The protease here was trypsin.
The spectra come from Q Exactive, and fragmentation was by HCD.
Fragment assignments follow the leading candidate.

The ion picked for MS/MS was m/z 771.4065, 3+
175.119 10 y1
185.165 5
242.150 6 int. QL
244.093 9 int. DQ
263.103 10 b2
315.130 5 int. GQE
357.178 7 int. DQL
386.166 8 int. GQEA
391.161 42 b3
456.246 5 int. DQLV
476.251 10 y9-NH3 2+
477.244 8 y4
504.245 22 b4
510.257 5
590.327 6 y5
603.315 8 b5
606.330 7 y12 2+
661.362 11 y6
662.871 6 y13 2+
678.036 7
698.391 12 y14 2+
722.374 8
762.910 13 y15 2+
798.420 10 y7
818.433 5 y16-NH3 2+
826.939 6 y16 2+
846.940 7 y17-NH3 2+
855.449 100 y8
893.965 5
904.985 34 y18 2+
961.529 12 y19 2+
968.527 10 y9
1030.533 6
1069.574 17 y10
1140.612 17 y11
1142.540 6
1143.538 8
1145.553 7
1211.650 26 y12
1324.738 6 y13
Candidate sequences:
1) FDQLVGQEAIAATLGHALTSNR | very high, 99%
PTMs: none; Theoretical neutral mass: 2311.1921 Da; Precursor mass error: +2.4 ppm; Explained intensity: 89%; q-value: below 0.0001; Measured neutral mass: 2311.198 Da